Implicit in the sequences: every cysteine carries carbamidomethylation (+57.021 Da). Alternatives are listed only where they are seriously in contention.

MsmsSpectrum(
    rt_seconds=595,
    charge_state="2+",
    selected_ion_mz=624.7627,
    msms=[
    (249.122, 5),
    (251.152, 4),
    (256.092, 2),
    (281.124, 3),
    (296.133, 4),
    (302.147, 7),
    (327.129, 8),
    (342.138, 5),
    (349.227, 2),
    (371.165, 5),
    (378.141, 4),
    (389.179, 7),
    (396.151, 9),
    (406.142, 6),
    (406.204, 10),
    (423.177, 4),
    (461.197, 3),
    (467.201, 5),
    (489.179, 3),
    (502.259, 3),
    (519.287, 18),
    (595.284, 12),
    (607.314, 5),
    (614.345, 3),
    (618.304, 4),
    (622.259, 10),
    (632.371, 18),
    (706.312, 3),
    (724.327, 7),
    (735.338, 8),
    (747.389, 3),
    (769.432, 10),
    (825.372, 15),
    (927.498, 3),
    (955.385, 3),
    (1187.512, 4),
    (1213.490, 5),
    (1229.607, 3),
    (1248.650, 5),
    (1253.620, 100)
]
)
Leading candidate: EFM(+15.99)TEQYER, 90%
Mods: oxidation on M3
Formula: C53H77N13O20S
Theoretical neutral mass: 1247.5129 Da
Share of listed intensity explained: 18%
Measured neutral mass: 1247.511 Da
Order not fixed by the main ion series: E1-M3, Q6-R9
Assignments: 249.122 a2, 396.151 a3, 406.142 b3-H2O, 595.284 y4, 706.312 y5-H2O, 724.327 y5, 825.372 y6, 955.385 y7-NH3

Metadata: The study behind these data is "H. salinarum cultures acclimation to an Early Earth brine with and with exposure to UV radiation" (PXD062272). The biological source of the sample is Halobacterium salinarum NRC-1. Sample details: strain: NRC-1; material: cell envelope extract; extract: cell envelope proteins, tryptic digest. Peptides were generated by digestion with trypsin. These spectra were measured on maXis.